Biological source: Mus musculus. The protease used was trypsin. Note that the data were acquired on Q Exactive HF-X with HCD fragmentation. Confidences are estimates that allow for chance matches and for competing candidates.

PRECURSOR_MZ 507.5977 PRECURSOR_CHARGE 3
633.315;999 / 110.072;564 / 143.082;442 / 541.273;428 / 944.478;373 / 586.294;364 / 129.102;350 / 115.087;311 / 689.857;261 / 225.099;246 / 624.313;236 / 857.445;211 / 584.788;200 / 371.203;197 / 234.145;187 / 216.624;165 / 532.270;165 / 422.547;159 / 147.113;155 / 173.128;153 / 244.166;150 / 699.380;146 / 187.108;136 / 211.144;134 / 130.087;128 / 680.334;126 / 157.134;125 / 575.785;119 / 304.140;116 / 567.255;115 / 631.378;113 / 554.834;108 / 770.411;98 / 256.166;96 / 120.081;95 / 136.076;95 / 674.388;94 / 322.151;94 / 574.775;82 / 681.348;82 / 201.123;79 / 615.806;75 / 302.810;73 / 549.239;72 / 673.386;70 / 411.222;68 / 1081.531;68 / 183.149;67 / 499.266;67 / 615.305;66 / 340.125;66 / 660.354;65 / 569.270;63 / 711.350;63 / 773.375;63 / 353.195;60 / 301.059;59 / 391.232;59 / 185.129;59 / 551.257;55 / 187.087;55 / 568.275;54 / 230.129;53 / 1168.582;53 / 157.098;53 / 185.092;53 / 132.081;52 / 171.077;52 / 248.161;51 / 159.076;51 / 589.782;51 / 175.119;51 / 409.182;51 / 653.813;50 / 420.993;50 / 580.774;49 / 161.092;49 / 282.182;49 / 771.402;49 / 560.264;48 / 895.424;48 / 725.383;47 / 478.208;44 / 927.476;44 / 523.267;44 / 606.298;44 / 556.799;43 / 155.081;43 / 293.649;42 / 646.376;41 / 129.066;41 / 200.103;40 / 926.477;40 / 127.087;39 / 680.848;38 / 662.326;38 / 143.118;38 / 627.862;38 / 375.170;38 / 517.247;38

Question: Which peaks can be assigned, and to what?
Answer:
147.11,y1 +K
234.15,y2 +S
371.20,y3 +H
499.27,y4 +Q
586.29,y5 +S
293.65,y5^2
699.38,y6 +I
770.41,y7 +A
857.45,y8 +S
944.48,y9 +S
1081.53,y10 +H
541.27,y10^2
1168.58,y11 +S
584.79,y11^2
633.32,y12^2 +P
422.55,y12^3
689.86,y13^2 +L
725.38,y14^2 +A
143.08,b2 +AA
256.17,b3 +L
129.10,y1-H2O
130.09,y1-NH3
353.20,y3-H2O
568.28,y5-H2O
569.27,y5-NH3
926.48,y9-H2O
532.27,y10-H2O^2
624.31,y12-H2O^2
680.85,y13-H2O^2
681.35,y13-NH3^2
115.09,a2
157.10,int(PS-CO)
157.13,int(AL-CO)
159.08,int(SA)
173.13,int(IS-CO)
183.15,int(LP-CO)
185.09,int(PS)
185.13,int(AL)
201.12,int(IS)
211.14,int(LP)
225.10,int(SH)
282.18,int(ALP)
304.14,int(PSH-H2O)
322.15,int(PSH)
409.18,int(PSHS)
567.26,int(PSHSSA)
110.07,imm(H)
927.48,y9-H2O+i

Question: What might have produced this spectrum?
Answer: AALPSHSSAISQHSK
Estimated confidence: 99%
Other candidates: none close